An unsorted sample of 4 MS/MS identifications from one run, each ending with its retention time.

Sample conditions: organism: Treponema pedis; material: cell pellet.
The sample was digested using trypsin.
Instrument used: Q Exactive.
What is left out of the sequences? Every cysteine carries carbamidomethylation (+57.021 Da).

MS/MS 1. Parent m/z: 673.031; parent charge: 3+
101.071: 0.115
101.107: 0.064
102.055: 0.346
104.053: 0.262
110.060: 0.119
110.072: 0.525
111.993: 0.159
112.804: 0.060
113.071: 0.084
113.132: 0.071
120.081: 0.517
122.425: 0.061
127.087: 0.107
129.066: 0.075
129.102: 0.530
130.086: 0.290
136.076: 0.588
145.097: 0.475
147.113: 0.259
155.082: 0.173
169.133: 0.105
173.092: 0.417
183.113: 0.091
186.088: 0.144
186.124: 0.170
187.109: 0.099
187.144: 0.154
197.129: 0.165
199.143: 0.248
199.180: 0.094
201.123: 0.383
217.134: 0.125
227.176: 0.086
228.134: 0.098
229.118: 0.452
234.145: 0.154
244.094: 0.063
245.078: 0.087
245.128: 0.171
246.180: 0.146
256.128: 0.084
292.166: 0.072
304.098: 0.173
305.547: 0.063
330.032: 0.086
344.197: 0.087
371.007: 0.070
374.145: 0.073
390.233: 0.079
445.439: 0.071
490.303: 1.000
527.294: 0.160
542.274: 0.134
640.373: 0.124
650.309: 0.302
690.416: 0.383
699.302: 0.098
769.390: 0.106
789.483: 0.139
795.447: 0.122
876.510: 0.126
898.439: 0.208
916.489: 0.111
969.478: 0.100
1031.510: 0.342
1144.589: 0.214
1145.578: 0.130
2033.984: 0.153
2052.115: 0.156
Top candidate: ISHGFLNEATASVSLPFVK (99%)
Annotation: 490.303 [y4] | 129.102 [y1-H2O] | 110.072 [immonium H] | 120.081 [immonium F] | 690.416 [y6] | 201.123 [b2] | 102.055 [immonium E] | 130.086 [y1-NH3] | 147.113 [y1] | 898.439 [b8] | 197.129 [y3++] | 246.180 [y2] | 789.483 [y7] | 542.274 [b5] | 876.510 [y8] | 769.390 [b7] | 969.478 [b9] | 183.113 [b2-H2O] | 344.197 [int. PFV] | 101.107 [immonium K]
RT (min): 59.1

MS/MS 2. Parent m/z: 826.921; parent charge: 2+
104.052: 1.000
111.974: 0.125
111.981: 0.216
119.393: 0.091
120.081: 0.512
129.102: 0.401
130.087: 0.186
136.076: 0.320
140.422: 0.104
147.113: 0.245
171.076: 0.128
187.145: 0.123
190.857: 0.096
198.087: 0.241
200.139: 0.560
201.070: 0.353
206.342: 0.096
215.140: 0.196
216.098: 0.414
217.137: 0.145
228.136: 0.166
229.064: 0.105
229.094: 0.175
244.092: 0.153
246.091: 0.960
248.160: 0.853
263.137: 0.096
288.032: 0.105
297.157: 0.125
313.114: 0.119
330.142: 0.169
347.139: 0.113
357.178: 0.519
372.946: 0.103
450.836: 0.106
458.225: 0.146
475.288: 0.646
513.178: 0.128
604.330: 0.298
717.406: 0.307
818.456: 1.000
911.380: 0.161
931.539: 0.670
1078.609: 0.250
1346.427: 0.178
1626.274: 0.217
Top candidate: MNTNNFLTLENITK (99%)
Annotation: 104.052 [immonium M] | 818.456 [y7] | 246.091 [b2] | 248.160 [y2] | 931.539 [y8] | 475.288 [y4] | 200.139 [int. NI-CO] | 357.178 [int. LEN] | 120.081 [immonium F] | 216.098 [int. NT] | 129.102 [y1-H2O] | 604.330 [y5] | 1078.609 [y9] | 147.113 [y1] | 198.087 [int. NT-H2O] | 215.140 [int. LT] | 130.087 [y1-NH3] | 229.094 [int. NN] | 330.142 [int. NTN] | 228.136 [int. NI] | 244.092 [int. EN] | 458.225 [int. TLEN] | 187.145 [int. LT-CO] | 347.139 [b3] | 229.064 [b2-NH3]
RT (min): 54.9

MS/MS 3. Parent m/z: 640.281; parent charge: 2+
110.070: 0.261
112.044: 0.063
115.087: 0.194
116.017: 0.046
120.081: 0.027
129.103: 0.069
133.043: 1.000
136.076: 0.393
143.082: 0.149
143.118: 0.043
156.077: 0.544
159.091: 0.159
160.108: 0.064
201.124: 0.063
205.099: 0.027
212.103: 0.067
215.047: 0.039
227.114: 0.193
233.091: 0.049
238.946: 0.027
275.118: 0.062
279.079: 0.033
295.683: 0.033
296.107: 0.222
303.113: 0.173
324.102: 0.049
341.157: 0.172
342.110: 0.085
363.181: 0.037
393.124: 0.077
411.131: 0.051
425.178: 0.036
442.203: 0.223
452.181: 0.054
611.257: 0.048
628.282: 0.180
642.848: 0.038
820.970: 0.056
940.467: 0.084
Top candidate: AACYSVWTNAH (99%)
Annotation: 133.043 [immonium C(cam)] | 156.077 [y1] | 136.076 [immonium Y] | 110.070 [immonium H] | 442.203 [y4] | 296.107 [int. CY-CO] | 115.087 [a2] | 227.114 [y2] | 628.282 [y5] | 303.113 [b3] | 341.157 [y3] | 159.091 [immonium W] | 143.082 [b2] | 393.124 [int. CYS-H2O] | 275.118 [a3] | 411.131 [int. CYS] | 324.102 [int. CY] | 611.257 [y5-NH3] | 425.178 [y4-NH3]
RT (min): 37.9

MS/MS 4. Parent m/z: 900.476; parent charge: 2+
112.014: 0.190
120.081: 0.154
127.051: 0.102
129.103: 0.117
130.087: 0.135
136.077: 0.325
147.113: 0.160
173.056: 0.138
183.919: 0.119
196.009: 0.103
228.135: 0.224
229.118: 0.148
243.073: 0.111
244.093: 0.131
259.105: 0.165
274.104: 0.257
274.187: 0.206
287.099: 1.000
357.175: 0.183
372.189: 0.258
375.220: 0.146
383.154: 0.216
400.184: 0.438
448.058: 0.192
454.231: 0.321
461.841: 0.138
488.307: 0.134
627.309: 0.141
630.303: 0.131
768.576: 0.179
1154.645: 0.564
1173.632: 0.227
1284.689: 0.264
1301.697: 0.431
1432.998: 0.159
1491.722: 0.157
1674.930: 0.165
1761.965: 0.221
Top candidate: N[Deamidated]GNLVQVETIQDLVEK (90%)
Annotation: 287.099 [b3] | 400.184 [b4] | 1301.697 [y11] | 1284.689 [y11-NH3] | 372.189 [a4] | 1173.632 [y10] | 228.135 [int. NL] | 383.154 [b4-NH3] | 357.175 [int. QVE] | 259.105 [a3] | 147.113 [y1] | 229.118 [int. VE] | 375.220 [y3] | 627.309 [b6] | 173.056 [b2] | 130.087 [y1-NH3] | 488.307 [y4] | 244.093 [int. QD] | 129.103 [y1-H2O]
RT (min): 68.1